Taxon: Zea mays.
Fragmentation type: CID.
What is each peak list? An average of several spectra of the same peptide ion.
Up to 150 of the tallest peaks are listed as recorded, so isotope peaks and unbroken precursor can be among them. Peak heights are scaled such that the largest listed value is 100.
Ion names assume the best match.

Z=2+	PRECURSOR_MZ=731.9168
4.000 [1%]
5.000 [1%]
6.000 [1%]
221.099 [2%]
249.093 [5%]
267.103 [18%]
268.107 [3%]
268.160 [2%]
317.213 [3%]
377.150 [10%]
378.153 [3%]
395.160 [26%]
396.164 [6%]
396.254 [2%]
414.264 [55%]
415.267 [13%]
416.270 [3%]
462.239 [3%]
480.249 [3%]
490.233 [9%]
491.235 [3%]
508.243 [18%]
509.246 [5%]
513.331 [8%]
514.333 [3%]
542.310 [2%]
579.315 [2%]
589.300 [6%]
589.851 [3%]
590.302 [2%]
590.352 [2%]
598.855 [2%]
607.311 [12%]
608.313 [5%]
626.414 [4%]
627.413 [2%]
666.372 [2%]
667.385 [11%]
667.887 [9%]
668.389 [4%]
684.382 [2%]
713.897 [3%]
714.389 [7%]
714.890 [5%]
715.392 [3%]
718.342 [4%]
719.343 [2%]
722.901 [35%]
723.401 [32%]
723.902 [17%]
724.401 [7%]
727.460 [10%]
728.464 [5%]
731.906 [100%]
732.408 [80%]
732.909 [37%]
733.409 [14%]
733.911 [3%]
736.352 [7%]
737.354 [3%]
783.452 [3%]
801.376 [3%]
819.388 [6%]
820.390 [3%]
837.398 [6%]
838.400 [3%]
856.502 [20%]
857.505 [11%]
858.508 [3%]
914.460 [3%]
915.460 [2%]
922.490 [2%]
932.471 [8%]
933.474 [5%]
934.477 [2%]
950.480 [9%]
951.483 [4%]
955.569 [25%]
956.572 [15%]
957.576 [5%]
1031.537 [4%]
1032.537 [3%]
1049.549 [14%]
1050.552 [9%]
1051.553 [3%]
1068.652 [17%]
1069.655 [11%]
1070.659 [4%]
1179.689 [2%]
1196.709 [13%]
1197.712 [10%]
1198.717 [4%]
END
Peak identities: 317.213 y3, 414.264 y4, 513.331 y5, 626.414 y6, 727.460 y7, 856.502 y8, 955.569 y9, 1068.652 y10, 1196.709 y11, 598.855 y11++, 667.385 y12++, 267.103 b2, 395.160 b3, 508.243 b4, 607.311 b5, 736.352 b6, 837.398 b7, 950.480 b8, 1049.549 b9, 396.254 y4-H2O, 1179.689 y11-NH3, 589.851 y11-H2O++, 249.093 b2-H2O, 377.150 b3-H2O, 490.233 b4-H2O, 589.300 b5-H2O, 718.342 b6-H2O, 819.388 b7-H2O, 932.471 b8-H2O, 1031.537 b9-H2O, 480.249 a4, 579.315 a5, 922.490 a8, 722.901 parent-H2O++, 731.906 parent++, 268.160 int. PGL, 268.107 b2 isotope, 378.153 b3-H2O isotope, 396.164 b3 isotope, 415.267 y4 isotope, 416.270 y4 2nd isotope, 491.235 b4-H2O isotope, 509.246 b4 isotope, 514.333 y5 isotope, 590.302 b5-H2O isotope, 590.352 y11-H2O++ isotope, 608.313 b5 isotope, 627.413 y6 isotope, 667.887 y12++ isotope, 668.389 y12++ 2nd isotope, 719.343 b6-H2O isotope, 723.401 parent-H2O++ isotope, 723.902 parent-H2O++ 2nd isotope, 724.401 parent-H2O++ 3rd isotope, 728.464 y7 isotope, 732.408 parent++ isotope, 732.909 parent++ 2nd isotope, 733.409 parent++ 3rd isotope, 737.354 b6 isotope, 820.390 b7-H2O isotope, 838.400 b7 isotope, 857.505 y8 isotope, 858.508 y8 2nd isotope, 933.474 b8-H2O isotope, 934.477 b8-H2O 2nd isotope, 951.483 b8 isotope, 956.572 y9 isotope, 957.576 y9 2nd isotope, 1032.537 b9-H2O isotope, 1050.552 b9 isotope, 1051.553 b9 2nd isotope, 1069.655 y10 isotope, 1070.659 y10 2nd isotope, 1197.712 y11 isotope, 1198.717 y11 2nd isotope
Sequence: EHQIVETLVPGLK (confidence 99%)
PTMs: none
Explained intensity: 95%
Bonds covered: 10 of 12
Order not fixed by the main ion series: G11-K13